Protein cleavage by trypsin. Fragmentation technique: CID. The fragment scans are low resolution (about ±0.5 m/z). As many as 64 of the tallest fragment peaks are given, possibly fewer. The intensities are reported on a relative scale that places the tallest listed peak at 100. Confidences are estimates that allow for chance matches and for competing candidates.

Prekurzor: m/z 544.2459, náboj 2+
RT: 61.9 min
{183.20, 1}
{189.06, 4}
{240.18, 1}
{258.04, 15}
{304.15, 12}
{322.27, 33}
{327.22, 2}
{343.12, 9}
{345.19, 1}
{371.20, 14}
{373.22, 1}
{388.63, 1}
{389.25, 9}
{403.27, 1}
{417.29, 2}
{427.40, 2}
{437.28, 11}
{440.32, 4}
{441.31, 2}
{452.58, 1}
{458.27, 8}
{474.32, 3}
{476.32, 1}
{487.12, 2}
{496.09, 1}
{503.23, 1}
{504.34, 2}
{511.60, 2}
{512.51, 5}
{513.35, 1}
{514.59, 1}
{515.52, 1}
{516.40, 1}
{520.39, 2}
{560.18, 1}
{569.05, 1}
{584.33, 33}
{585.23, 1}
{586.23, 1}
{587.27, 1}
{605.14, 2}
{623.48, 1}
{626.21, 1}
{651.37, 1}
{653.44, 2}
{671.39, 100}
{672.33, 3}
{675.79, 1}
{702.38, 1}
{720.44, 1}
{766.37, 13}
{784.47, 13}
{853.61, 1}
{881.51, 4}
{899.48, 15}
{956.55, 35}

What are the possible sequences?
MGS[+27.9949]ISFDFR, 0.90

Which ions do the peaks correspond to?
189.06 b2, 304.15 b3, 322.27 y2, 327.22 y5-18^2, 389.25 a4, 437.28 y3, 504.34 b5, 584.33 y4, 585.23 y4 M+1, 653.44 y5-18, 671.39 y5, 672.33 y5 M+1, 766.37 b7, 784.47 y6, 881.51 y7-18, 899.48 y7, 956.55 y8